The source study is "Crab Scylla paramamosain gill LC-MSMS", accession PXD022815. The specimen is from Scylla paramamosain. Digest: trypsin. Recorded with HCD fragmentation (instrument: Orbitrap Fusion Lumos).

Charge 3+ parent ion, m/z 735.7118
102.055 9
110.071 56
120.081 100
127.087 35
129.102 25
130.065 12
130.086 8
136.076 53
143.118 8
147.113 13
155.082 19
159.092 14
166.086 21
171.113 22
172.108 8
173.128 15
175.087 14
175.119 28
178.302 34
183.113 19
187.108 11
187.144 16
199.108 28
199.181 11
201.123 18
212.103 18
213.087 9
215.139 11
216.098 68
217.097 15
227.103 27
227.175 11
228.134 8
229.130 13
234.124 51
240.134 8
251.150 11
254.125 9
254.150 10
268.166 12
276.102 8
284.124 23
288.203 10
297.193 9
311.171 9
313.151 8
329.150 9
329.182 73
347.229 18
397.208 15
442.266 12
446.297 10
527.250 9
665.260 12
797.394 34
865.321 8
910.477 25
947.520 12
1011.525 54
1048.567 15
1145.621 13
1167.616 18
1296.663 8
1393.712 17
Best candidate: VTASGPGLEPEGVTINRPTYF
How sure: 99%
Monoisotopic mass: 2204.1113 Da | Matched intensity: 49% | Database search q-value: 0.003 | Protein match: Calponin-homology (CH) domain-containing protein (O3P69_012876, A0AAW0TUK1) | Location: 378-398 | Peptide ends: one end was not made by the enzyme
Explained peaks: 102.055 = imm(E), 120.081 = imm(F), 136.076 = imm(Y), 166.086 = y1, 173.128 = a2, 183.113 = b2-H2O, 201.123 = b2, 212.103 = int(GPG), 216.098 = int(ASG), 254.150 = b3-H2O, 268.166 = int(PGL), 284.124 = int(PEG), 311.171 = int(TIN-H2O), 313.151 = int(ASGP), 329.150 = y2, 329.182 = int(TIN), 397.208 = int(PGLE), 527.250 = y4, 797.394 = y6, 910.477 = y7, 1011.525 = y8, 1167.616 = y10, 1296.663 = y11, 1393.712 = y12